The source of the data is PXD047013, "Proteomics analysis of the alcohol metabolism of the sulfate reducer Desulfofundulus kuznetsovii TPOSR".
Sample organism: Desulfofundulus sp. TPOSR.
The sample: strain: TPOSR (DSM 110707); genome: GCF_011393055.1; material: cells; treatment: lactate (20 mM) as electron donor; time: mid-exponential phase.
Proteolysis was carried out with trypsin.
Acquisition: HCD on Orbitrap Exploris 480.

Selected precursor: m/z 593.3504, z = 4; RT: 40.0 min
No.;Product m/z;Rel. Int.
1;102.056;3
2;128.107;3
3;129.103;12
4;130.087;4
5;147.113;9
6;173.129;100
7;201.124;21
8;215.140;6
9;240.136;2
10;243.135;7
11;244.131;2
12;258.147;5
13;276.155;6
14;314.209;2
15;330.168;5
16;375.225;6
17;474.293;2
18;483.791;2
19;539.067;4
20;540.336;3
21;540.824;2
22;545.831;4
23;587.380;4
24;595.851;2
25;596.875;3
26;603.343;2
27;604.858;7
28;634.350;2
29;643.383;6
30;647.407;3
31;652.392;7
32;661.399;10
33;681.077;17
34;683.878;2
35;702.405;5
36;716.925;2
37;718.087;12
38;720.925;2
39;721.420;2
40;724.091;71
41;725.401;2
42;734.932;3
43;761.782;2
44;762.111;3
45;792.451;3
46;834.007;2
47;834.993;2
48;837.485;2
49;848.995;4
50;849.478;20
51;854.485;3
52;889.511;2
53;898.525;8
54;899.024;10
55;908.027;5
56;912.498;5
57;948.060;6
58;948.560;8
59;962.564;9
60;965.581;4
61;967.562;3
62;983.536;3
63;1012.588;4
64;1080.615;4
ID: SIELLPREVKDKIFDLVVEK (confident)
Mods: none
Formula: C109H184N26O32
Calculated mass: 2369.3570 Da
Error: +6.5 ppm
Bonds covered: 16 of 19
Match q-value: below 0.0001
Precursor neutral mass: 2369.372 Da
Order taken from the database: P6-E8, V9-K10
Fragment assignments: {"Imm-E": 102.056, "y1-18": 129.103, "y1-17": 130.087, "y1": 147.113, "a2": 173.129, "b2": 201.124, "int IE-28": 215.140, "int IE": 243.135, "int KD": 244.131, "y2-18": 258.147, "y2": 276.155, "b3": 330.168, "y3": 375.225, "y4": 474.293, "y9^2": 545.831, "y5": 587.380, "y10^2": 603.343, "y16^3": 643.383, "y17^3": 681.077, "y6": 702.405, "y12^2": 716.925, "y18^3": 724.091, "int PREVKD": 725.401, "y19^3": 761.782, "y19^3+i": 762.111, "b14^2": 834.993, "y7": 849.478, "y15-18^2": 899.024, "y15^2": 908.027, "y8": 962.564, "y17-17^2": 1012.588}